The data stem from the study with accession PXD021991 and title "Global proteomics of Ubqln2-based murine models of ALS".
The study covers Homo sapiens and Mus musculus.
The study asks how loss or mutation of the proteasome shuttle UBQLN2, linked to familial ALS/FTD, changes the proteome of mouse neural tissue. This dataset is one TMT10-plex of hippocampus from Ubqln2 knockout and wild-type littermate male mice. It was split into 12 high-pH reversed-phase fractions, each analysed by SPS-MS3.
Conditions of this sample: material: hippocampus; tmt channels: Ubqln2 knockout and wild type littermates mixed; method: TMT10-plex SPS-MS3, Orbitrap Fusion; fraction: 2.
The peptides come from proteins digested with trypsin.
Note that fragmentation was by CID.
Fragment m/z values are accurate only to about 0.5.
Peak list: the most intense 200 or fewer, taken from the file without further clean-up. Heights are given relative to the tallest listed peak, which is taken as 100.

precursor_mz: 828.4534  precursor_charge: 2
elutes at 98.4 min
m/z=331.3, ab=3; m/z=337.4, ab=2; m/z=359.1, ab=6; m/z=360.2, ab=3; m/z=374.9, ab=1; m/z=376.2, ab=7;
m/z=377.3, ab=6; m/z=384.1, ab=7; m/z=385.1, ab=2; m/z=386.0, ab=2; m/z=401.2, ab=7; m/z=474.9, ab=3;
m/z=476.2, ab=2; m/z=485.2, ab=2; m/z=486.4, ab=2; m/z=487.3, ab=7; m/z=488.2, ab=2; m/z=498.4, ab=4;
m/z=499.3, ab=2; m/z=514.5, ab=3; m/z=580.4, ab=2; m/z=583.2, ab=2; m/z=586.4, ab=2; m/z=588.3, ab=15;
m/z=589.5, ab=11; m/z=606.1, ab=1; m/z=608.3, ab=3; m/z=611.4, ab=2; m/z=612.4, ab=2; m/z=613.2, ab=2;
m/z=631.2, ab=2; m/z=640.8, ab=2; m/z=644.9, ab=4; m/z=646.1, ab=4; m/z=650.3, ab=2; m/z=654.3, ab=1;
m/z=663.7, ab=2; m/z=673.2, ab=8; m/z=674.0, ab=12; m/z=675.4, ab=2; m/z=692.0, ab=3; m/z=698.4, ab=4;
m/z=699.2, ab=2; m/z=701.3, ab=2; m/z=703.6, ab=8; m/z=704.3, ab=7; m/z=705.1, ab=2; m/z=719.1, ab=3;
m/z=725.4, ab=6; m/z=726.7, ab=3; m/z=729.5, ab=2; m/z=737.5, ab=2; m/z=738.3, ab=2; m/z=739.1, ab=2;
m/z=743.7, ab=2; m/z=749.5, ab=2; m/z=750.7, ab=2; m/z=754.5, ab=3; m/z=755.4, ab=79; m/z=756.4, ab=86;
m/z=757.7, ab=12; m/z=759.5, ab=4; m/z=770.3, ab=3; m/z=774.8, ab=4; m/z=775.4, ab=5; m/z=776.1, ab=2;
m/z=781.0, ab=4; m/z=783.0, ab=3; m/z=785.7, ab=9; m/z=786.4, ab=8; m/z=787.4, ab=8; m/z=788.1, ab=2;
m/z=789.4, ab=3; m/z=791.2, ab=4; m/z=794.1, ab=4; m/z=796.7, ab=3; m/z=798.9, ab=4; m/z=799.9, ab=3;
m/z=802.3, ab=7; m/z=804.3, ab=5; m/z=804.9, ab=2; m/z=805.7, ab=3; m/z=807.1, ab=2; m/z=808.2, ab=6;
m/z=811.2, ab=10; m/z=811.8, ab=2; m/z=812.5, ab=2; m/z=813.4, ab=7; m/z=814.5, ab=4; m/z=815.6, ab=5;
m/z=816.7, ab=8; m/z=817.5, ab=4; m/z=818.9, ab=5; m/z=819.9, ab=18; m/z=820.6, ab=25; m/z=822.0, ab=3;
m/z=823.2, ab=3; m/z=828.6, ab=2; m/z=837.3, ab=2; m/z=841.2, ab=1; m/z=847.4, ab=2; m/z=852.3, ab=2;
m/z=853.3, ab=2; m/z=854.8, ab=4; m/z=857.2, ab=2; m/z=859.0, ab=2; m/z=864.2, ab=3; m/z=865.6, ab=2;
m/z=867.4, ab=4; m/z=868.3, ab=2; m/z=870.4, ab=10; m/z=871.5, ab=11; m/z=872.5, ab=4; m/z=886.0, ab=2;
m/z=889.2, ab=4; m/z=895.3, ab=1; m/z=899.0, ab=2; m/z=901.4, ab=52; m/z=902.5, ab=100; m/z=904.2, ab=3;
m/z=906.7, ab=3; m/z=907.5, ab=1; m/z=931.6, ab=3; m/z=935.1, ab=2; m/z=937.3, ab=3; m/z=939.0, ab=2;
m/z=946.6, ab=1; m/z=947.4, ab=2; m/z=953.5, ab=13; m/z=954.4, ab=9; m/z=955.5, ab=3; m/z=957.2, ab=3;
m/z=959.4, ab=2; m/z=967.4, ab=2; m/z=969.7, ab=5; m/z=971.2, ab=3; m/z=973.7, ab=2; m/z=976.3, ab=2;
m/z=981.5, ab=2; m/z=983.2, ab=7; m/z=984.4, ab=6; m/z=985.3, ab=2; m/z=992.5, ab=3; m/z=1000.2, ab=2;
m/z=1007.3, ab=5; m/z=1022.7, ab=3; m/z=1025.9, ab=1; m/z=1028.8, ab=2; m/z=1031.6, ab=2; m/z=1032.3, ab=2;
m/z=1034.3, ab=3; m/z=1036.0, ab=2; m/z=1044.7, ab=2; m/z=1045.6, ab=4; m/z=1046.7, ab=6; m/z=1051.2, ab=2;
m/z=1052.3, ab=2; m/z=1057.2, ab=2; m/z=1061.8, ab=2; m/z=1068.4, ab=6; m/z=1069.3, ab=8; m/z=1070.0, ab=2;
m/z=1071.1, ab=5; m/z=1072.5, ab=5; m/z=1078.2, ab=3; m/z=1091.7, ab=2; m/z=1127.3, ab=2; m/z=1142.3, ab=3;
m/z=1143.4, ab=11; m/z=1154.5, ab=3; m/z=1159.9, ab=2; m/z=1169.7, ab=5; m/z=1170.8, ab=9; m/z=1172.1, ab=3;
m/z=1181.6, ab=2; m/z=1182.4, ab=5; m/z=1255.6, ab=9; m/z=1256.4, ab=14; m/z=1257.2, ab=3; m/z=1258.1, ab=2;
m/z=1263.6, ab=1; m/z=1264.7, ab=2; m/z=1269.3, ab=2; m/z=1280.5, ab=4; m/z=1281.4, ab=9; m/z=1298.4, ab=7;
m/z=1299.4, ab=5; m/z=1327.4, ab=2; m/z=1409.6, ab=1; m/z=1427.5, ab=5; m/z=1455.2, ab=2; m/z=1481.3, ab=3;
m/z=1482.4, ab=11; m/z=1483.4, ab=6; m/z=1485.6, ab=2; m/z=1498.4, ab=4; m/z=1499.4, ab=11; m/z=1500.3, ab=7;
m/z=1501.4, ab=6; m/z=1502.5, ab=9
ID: (+229.16)-EQWLN(+0.98)GLALPER - very high
Modifications: a TMT 6/10/11-plex tag on the N-terminus and deamidation on N5
Precursor mass error: +2.5 ppm
Matched intensity: 17%
Bonds covered: 7 of 11
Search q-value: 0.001
Peak labels: 755.4 -> y7 | 901.4 -> b5 | 870.4 -> y8 | 1255.6 -> b9 | 673.2 -> b3 | 786.4 -> b4 | 487.3 -> b2 | 401.2 -> y3 | 359.1 -> b1 | 698.4 -> y6 | 488.2 -> b2 M+1 | 699.2 -> y6 M+1